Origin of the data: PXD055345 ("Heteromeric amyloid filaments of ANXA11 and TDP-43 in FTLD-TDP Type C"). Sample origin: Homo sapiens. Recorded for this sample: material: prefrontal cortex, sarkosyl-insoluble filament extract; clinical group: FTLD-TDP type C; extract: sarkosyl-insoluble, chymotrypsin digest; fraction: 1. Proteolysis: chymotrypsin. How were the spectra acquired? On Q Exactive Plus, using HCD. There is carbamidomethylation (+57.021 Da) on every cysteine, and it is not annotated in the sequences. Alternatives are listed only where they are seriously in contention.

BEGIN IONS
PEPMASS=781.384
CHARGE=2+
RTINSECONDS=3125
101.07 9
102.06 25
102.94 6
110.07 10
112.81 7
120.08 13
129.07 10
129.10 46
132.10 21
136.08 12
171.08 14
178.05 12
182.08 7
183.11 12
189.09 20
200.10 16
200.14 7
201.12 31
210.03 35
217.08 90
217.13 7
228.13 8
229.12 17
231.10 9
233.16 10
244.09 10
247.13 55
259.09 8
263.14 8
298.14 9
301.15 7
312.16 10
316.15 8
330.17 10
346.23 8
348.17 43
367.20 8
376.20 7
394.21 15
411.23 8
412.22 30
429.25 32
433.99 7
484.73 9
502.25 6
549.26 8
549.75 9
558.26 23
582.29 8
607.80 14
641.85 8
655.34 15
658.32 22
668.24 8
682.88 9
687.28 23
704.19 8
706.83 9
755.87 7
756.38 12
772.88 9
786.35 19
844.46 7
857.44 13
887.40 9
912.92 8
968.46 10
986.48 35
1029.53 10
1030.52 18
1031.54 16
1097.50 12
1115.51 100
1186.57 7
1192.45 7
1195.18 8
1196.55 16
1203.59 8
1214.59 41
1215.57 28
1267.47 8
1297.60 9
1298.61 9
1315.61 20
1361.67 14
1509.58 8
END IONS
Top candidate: KATQPETTEEVTDL [confident, 99%]
Monoisotopic mass: 1560.7519 Da; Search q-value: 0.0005; Source protein: Shootin-1 (SHTN1, A0MZ66); Location: 392-405; Organism: Homo sapiens; Specificity: one end was not made by the enzyme
What each peak is: 101.07 immonium Q; 102.06 immonium E; 132.10 y1; 183.11 b2-NH3; 189.09 int TD-CO; 200.14 b2; 201.12 int VT; 217.08 int TD; 229.12 y2-H2O; 231.10 int ET; 247.13 y2; 259.09 int EE; 298.14 int VTD-H2O; 301.15 int ATQ; 316.15 int VTD; 330.17 y3-H2O; 348.17 y3; 411.23 b4-H2O; 412.22 b4-NH3; 429.25 b4; 484.73 b9-H2O²⁺; 549.26 b10-H2O²⁺; 549.75 b10-NH3²⁺; 558.26 b10²⁺; 607.80 b11²⁺; 655.34 b6; 658.32 b12²⁺; 687.28 int PETTEE; 706.83 b13-H2O²⁺; 756.38 b7; 772.88 p-NH3²⁺; 857.44 b8; 968.46 b9-H2O; 986.48 b9; 1097.50 b10-H2O; 1115.51 b10; 1214.59 b11; 1298.61 b12-NH3